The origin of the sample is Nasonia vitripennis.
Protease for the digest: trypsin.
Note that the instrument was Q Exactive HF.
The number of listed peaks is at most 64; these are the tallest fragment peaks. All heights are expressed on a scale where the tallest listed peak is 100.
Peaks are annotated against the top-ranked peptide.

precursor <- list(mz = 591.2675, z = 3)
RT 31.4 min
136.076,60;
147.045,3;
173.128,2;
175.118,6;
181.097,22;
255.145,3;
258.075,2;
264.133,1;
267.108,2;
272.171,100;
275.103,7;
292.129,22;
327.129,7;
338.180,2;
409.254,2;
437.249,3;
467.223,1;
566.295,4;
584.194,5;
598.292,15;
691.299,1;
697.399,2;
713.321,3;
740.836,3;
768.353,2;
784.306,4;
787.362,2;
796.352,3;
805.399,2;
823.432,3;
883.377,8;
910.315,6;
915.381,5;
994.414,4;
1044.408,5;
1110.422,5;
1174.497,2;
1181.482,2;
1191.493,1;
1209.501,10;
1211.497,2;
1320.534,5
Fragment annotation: y1 +R (175.12) | y2 +P (272.17) | y5 +PND (598.29) | y6 +D (713.32) | y8 +SD (915.38) | y9 +E (1044.41) | y10 +H (1181.48) | y12++ +SI (691.30) | y13++ +V (740.84) | b2 +YQ (292.13) | b10 (1174.50) | y2-NH3 (255.15) | y14-NH3++ (796.35) | b2-NH3 (275.10) | a2 (264.13) | internal HE (267.11) | internal DPN (327.13) | internal SIH (338.18) | internal VSIH (437.25) | internal SIHE (467.22) | imm. Y (136.08)
Match: YQVSIHESDDPNDPR - 99%
Molecular formula: C74H110N22O29
Matched intensity: 73%
Neutral mass: 1770.781 Da
Order taken from the database: Y1-Q2, S4-I5, S8-D9, P11-D13